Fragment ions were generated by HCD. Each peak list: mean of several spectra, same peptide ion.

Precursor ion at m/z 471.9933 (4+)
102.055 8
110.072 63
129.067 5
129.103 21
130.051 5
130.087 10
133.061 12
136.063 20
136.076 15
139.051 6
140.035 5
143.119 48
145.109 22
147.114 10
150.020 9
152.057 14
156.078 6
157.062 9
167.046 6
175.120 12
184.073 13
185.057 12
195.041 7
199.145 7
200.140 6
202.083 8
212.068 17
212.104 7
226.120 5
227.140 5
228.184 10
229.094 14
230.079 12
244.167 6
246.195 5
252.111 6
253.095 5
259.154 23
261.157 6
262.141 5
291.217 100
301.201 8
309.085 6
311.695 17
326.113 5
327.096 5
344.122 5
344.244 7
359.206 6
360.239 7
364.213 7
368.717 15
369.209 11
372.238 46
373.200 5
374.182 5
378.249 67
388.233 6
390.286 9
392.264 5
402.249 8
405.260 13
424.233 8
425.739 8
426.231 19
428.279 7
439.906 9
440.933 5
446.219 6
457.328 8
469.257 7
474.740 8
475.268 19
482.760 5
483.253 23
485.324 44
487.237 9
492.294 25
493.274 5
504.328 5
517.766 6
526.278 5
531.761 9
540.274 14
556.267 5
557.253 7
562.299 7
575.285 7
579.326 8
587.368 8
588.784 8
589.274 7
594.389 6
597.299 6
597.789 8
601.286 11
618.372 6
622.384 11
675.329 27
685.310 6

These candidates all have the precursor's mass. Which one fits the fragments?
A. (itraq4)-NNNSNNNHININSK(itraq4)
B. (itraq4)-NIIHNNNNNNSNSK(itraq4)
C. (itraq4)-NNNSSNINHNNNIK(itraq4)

Answer: B

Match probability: 99%
Fragment annotation: y1 +K(itraq4) at 291.22 | y2 +S at 378.25 | y3 +N at 492.29 | y4 +S at 579.33 | b1 +(itraq4)-N at 259.15 | b2 +I at 372.24 | b3 +I at 485.32 | b4 +H at 622.38 | b4 2+ at 311.70 | b5 2+ +N at 368.72 | b6 2+ +N at 425.74 | b7 2+ +N at 482.76 | y2-H2O at 360.24 | y3-NH3 at 475.27 | y4-NH3 at 562.30 | a2 at 344.24 | a3 at 457.33 | a4 at 594.39 | int(NS-H2O) at 184.07 | int(NS) at 202.08 | int(NN) at 229.09 | int(HN) at 252.11 | Imm-H at 110.07 | tag ion at 145.11